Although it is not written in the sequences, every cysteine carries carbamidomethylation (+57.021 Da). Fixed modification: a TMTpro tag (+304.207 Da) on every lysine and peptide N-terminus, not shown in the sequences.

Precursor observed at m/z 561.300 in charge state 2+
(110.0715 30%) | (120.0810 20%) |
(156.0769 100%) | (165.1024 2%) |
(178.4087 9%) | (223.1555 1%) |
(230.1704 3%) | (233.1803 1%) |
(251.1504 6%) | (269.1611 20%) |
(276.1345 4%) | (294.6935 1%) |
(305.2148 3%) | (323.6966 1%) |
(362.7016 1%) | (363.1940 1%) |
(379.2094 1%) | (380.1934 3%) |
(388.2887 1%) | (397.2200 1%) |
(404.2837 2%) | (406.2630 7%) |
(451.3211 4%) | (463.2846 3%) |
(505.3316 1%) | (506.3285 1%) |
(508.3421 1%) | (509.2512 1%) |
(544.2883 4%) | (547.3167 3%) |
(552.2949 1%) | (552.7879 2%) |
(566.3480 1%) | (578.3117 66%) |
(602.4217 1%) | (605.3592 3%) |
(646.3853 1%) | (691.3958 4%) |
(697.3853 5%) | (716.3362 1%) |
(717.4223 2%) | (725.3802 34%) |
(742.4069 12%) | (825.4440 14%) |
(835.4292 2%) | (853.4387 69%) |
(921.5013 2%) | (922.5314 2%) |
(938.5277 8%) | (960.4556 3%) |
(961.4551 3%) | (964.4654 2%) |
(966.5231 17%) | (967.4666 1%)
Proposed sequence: TGDFQLH, almost certain
Elemental formula: C44[13C]7H77N11[15N]2O15; Monoisotopic mass: 1120.5838 Da; Explained intensity: 85%; Bond coverage: 6 of 6; Taxon: Homo sapiens
Peak annotations:
(110.0715 30%) = imm(H) | (120.0810 20%) = imm(F) |
(156.0769 100%) = y1 | (165.1024 2%) = ? |
(178.4087 9%) = ? | (223.1555 1%) = ? |
(230.1704 3%) = ? | (233.1803 1%) = ? |
(251.1504 6%) = y2-H2O | (269.1611 20%) = y2 |
(276.1345 4%) = int(FQ) | (294.6935 1%) = ? |
(305.2148 3%) = whole tag | (323.6966 1%) = ? |
(362.7016 1%) = ? | (363.1940 1%) = ? |
(379.2094 1%) = y3-H2O | (380.1934 3%) = y3-NH3 |
(388.2887 1%) = ? | (397.2200 1%) = y3 |
(404.2837 2%) = ? | (406.2630 7%) = b1 |
(451.3211 4%) = ? | (463.2846 3%) = b2 |
(505.3316 1%) = ? | (506.3285 1%) = ? |
(508.3421 1%) = ? | (509.2512 1%) = ? |
(544.2883 4%) = y4 | (547.3167 3%) = ? |
(552.2949 1%) = parent-H2O++ | (552.7879 2%) = parent-NH3++ |
(566.3480 1%) = ? | (578.3117 66%) = b3 |
(602.4217 1%) = ? | (605.3592 3%) = ? |
(646.3853 1%) = ? | (691.3958 4%) = ? |
(697.3853 5%) = a4 | (716.3362 1%) = y6 |
(717.4223 2%) = ? | (725.3802 34%) = b4 |
(742.4069 12%) = ? | (825.4440 14%) = a5 |
(835.4292 2%) = b5-H2O | (853.4387 69%) = b5 |
(921.5013 2%) = ? | (922.5314 2%) = ? |
(938.5277 8%) = a6 | (960.4556 3%) = ? |
(961.4551 3%) = ? | (964.4654 2%) = ? |
(966.5231 17%) = b6 | (967.4666 1%) = ?

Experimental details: Taxon: Homo sapiens. Sample conditions: strain: HCT116; material: cell lysate; extract: soluble fraction after 48-58 °C heat gradient; multiplexed treatments: water control, O-acetyl-ADP-ribose, ADP-ribose, nicotinamide, NAD, AMP (1 mM each). Digestion was done with trypsin. Instrument: Orbitrap Fusion Lumos, HCD.